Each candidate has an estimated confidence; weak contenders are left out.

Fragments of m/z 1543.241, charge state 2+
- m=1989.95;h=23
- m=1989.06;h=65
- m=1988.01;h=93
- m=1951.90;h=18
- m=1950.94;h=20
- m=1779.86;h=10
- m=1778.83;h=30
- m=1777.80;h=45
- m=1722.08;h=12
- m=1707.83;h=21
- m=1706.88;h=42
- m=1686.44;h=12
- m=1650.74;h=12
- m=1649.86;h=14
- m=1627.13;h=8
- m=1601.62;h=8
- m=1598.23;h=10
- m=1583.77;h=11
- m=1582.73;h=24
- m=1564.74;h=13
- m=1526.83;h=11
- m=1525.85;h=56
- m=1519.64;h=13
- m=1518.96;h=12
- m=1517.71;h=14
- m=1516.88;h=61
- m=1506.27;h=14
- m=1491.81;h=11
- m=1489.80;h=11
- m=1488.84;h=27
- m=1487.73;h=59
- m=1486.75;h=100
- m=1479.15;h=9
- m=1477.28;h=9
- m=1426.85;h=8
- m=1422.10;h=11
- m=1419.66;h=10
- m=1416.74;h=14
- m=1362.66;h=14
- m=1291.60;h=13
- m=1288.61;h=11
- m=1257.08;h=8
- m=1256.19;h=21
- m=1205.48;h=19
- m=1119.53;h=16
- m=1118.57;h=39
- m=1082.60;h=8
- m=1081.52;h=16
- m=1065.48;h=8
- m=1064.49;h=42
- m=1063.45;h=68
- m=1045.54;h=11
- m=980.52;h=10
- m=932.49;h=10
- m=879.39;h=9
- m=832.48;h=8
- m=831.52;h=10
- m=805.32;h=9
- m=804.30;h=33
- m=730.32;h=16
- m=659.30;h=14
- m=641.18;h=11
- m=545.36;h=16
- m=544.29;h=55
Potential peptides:
1. C(+57.02)PGFLTYGTTPIAGYPTGIDATTWPNWK - high
Molecular formula: C144H205N33O41S
Monoisotopic mass: 3084.4691 Da
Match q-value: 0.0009
Protein: Vegetative cell wall protein gp1 (GP1, Q9FPQ6)
Residues: 501-528
Taxon: Chlamydomonas reinhardtii
Explained peaks: {"544.29": "y4", "545.36": "y4 iso1", "659.30": "b6-17", "730.32": "y5", "831.52": "y6", "879.39": "b8-17", "932.49": "y7", "1081.52": "b10-17", "1082.60": "b10-17 iso1", "1118.57": "y9", "1119.53": "y9 iso1", "1256.19": "y23^2", "1288.61": "y11", "1291.60": "b12-17", "1362.66": "b13-17", "1486.75": "y13", "1487.73": "y13 iso1", "1649.86": "y14", "1650.74": "y14 iso1", "1706.88": "y15", "1707.83": "y15 iso1", "1777.80": "y16", "1778.83": "y16 iso1", "1988.01": "y18", "1989.06": "y18 iso1"}

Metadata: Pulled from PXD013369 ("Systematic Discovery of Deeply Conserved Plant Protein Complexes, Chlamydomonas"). Sample source (organism): Chlamydomonas reinhardtii. Conditions of this sample: run type: fraction series; strain: UTEX 2337 (cell wall-less); material: whole cells; extract: nuclear extract (CelLytic PN kit); method: size exclusion fractionation (BioSep-SEC-s4000), Orbitrap Fusion; fraction: 14. Protein cleavage by trypsin. Expect fragment mass errors of up to 0.5 m/z.